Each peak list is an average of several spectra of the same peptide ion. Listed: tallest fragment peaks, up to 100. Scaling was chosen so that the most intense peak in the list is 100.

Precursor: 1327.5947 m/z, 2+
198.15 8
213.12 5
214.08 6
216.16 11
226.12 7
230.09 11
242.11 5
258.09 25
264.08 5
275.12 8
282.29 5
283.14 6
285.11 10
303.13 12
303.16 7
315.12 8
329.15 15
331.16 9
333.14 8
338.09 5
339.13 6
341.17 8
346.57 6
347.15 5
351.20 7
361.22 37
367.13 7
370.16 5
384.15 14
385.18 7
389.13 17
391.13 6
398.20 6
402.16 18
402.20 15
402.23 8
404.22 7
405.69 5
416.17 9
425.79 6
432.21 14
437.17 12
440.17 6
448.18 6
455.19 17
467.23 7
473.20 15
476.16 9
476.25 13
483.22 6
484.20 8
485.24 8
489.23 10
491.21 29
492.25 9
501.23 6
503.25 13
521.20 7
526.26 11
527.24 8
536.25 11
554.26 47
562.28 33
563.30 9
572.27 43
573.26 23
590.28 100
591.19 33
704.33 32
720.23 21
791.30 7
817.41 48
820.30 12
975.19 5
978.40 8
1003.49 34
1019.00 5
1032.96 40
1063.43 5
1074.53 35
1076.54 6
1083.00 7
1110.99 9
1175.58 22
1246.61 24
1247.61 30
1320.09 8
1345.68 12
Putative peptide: ASTSSGVPC[+57.0215]MSDEVATAWLNNN[+0.9840]SVR
Confidence in the match: 80%
Also possible: ASTSSGVPC[+57.0215]MSDEVATAWLN[+0.9840]NNSVR (15%)
Positional isomers that this scan does not fully resolve.
Explained peaks for the first candidate: 590.28 is b(7), 817.41 is y(7), 572.27 is b(7)-H2O, 1032.96 is y(18)++, 361.22 is y(3), 1074.53 is y(9), 1003.49 is y(8), 591.19 is internal PC[+57.0215]MSD, 562.28 is a(7), 704.33 is y(6), 1247.61 is y(11) M+1, 491.21 is b(6), 258.09 is internal PC[+57.0215], 1246.61 is y(11), 573.26 is y(5)-NH3, 1175.58 is y(10), 720.23 is internal PC[+57.0215]MSDE, 389.13 is internal PC[+57.0215]M, 329.15 is b(4)-H2O, 473.20 is b(6)-H2O, 476.25 is y(4), 1345.68 is y(12), 230.09 is internal PC[+57.0215]-CO, 476.16 is internal PC[+57.0215]MS, 331.16 is internal SSGV, 1110.99 is y(20)++, 416.17 is b(5)-H2O, 978.40 is b(10), 333.14 is internal TSSG, 242.11 is b(3)-H2O, 347.15 is b(4)

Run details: organism=Zea mays. Fragmentation was carried out by CID.